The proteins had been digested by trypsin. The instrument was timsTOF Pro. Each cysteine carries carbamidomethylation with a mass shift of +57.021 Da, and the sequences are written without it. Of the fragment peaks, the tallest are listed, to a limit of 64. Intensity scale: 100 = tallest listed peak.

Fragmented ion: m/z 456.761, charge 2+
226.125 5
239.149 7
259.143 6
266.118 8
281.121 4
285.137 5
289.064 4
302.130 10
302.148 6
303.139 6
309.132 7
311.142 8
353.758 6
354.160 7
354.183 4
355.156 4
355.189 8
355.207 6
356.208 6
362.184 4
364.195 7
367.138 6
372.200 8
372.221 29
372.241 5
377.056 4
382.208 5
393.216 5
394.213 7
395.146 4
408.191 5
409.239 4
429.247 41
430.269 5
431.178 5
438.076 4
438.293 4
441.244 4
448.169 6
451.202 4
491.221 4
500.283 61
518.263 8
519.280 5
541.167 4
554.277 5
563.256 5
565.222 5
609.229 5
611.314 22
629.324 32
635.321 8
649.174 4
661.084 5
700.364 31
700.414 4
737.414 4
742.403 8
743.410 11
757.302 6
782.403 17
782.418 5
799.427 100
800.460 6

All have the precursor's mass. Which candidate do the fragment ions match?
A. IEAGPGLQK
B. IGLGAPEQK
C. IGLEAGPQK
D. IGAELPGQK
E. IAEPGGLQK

Answer: C

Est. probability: 0.99
Ions assigned:
ion	m/z
y3	372.221
y4	429.247
y5	500.283
y6-18	611.314
y6	629.324
y7	742.403
y8-17	782.403
y8	799.427